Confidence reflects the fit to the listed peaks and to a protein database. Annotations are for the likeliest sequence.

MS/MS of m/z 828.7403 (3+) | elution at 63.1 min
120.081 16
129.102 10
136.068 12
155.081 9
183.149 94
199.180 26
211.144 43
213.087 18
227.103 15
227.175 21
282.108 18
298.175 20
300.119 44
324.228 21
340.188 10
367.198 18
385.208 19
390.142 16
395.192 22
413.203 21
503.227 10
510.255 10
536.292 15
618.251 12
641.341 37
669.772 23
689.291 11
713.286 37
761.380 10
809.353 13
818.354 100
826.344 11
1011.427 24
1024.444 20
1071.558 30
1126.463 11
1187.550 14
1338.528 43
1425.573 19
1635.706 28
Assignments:
y2 390.142
y3 503.227
y4 618.251
y5 689.291
y6 826.344
y8 1011.427
y9 1126.463
y11 1338.528
y11++ 669.772
y12 1425.573
y12++ 713.286
y14 1635.706
y14++ 818.354
y18++ 1024.444
b2 227.175
b3 324.228
y1-H2O 129.102
y14-H2O++ 809.353
a2 199.180
int(LP-CO) 183.149
int(LP) 211.144
int(PD) 213.087
int(PDS-H2O) 282.108
int(SLP) 298.175
int(PDS) 300.119
int(IPDS) 413.203
int(PIPDS) 510.255
Candidate: LLPIPDSLPISPDDGQHADIY[+79.9663]K
Conf.: 0.99
Also possible: none in contention
Mods: phosphorylation on Y21
Theoretical neutral mass: 2483.1985 Da
Precursor error: +0.2 ppm
Protein match: Run domain Beclin-1-interacting and cysteine-rich domain-containing protein (RUBCN, Q92622)
Location: 661-682

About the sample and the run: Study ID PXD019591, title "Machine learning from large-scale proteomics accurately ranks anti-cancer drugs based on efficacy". In terms of species, the sample is from Homo sapiens. Experimental condition: material: cancer cell line. The protein sample was treated with trypsin for digestion. Acquisition was done on Q Exactive Plus.